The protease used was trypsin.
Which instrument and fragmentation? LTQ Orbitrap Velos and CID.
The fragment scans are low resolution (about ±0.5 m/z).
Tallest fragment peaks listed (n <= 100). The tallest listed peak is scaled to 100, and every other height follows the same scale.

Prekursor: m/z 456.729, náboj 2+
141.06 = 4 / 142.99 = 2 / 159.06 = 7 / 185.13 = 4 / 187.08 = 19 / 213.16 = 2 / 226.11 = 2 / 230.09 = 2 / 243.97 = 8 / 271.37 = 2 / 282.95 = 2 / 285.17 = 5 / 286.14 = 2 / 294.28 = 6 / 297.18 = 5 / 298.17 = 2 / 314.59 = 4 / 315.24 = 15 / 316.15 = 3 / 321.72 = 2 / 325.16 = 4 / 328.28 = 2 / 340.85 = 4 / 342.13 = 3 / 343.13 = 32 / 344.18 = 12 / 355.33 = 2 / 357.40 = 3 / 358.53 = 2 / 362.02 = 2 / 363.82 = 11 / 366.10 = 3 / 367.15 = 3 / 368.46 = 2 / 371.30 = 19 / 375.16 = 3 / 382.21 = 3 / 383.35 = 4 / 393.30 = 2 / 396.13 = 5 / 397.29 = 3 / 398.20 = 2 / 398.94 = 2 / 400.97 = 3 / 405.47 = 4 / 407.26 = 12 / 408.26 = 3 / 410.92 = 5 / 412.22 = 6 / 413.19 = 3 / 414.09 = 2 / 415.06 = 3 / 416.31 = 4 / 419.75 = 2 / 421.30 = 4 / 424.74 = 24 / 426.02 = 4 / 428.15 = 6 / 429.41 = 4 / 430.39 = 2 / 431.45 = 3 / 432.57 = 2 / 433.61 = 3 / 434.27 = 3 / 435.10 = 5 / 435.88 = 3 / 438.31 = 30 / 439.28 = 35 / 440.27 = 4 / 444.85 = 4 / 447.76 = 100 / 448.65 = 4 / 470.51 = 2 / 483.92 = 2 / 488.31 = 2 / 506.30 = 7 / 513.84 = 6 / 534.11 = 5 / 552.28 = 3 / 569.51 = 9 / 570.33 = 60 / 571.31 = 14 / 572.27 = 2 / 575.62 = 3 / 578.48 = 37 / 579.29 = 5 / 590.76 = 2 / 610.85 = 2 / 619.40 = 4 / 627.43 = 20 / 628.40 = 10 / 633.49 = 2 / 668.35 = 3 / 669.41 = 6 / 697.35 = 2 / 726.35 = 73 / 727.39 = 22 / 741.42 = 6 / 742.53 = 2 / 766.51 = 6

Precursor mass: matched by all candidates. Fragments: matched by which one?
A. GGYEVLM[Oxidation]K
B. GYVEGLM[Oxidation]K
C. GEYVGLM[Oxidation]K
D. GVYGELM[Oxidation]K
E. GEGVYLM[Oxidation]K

(E)
Matching b and y ions: 6 for A, 7 for B, 9 for C, 7 for D and 14 for E.

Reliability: 0.99
Assignments:
159.06,a2
187.08,b2
226.11,b3-H2O
243.97,b3
325.16,b4-H2O
343.13,b4
363.82,y6++
407.26,y3
408.26,y3 isotope
447.76,precursor-H2O++
488.31,b5-H2O
506.30,b5
570.33,y4
571.31,y4 isotope
619.40,b6
669.41,y5
726.35,y6
727.39,y6 isotope